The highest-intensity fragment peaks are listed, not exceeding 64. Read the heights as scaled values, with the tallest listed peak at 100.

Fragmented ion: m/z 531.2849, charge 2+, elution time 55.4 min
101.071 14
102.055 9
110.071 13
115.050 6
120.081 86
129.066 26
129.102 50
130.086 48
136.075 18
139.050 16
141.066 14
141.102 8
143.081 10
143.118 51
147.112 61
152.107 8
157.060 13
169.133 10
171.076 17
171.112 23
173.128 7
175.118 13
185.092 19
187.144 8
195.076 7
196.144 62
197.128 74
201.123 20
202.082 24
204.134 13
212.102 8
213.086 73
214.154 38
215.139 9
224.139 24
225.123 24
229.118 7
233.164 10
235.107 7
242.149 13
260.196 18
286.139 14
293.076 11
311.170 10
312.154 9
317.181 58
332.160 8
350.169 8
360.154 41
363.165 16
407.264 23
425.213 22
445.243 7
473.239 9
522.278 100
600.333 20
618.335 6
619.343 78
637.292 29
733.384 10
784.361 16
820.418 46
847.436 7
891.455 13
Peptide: QLSNPDFLK
Probability correct: 99%
Next best: n/a
Modifications: none
Formula: C48H76N12O15
Intensity explained: 60%
From protein: Bm3228 (Bm3228, A0A0K0J9D8)
Protein positions: 123-131
Taxon: Brugia malayi
Neutral mass: 1060.555 Da
Order taken from the database: Q1-L2, P5-D6
Annotated peaks:
m/z 101.071: a1
m/z 120.081: immonium F
m/z 129.102: y1-H2O
m/z 130.086: y1-NH3
m/z 147.112: y1
m/z 173.128: int LS-CO
m/z 185.092: int PD-CO
m/z 201.123: int LS
m/z 202.082: int SN
m/z 212.102: int NP
m/z 213.086: int PD
m/z 214.154: a2
m/z 224.139: b2-H2O
m/z 225.123: b2-NH3
m/z 242.149: b2
m/z 260.196: y2
m/z 311.170: b3-H2O
m/z 312.154: b3-NH3
m/z 360.154: int PDF
m/z 407.264: y3
m/z 425.213: b4-H2O
m/z 473.239: int PDFL
m/z 522.278: parent-H2O++
m/z 619.343: y5
m/z 637.292: b6-H2O
m/z 733.384: y6
m/z 784.361: b7-H2O
m/z 820.418: y7

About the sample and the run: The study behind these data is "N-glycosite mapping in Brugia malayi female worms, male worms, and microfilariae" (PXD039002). The sample comes from Brugia malayi. Sample details: material: microfilariae; time: microfilariae; treatment: PNGase F deglycosylation in 18O water; extract: total tryptic peptides (no enrichment). The proteins had been digested by trypsin. Instrument used: Q Exactive. Fragmentation used: HCD.